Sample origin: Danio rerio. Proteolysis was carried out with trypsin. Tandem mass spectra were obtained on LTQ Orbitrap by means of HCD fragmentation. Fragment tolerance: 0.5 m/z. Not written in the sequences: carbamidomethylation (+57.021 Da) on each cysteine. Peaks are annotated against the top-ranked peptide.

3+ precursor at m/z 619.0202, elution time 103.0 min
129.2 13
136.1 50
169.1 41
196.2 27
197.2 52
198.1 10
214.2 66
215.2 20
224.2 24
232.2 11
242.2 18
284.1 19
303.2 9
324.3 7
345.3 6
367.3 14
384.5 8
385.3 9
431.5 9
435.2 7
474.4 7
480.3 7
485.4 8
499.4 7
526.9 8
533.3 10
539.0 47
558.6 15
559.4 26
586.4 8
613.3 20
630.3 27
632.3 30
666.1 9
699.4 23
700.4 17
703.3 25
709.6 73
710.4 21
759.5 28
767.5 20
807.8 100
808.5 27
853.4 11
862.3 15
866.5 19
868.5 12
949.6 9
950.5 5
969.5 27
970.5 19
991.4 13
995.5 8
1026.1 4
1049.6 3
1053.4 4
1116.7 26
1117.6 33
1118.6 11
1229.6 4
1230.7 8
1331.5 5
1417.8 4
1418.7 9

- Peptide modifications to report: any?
  No, there is none to report.

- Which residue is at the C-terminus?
  Arginine [R].

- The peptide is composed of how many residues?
  Its length is 17 residues.

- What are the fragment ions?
  y15^2 807.8, y13^2 709.6, a2 or y2-H2O 214.2, y15^3 539.0, y6 630.3, y9 969.5, y10 1116.7, y5 559.4, b2-H2O 224.2, b13^2 699.4, y7 767.5, y9 iso1 970.5, b2 242.2, y10^2 558.6, y8 868.5, y2 232.2, y12^2 666.1, y9^2 or b9-H2O^2 485.4, y7^2 384.5, y9^3 324.3, y3 345.3, y11 1229.6, y13 1417.8

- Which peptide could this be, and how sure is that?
  QLPVSTIFTTHATLLGR
Reliability: confident, 99%

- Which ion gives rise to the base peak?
  Identity of m/z 807.8: y15^2 - the last 15 residues (PVSTIFTTHATLLGR), charge 2+.

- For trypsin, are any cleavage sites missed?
  Missed sites: 0.

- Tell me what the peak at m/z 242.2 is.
  Ion b2 is the peak at m/z 242.2: the first 2 residues (QL), charge 1+.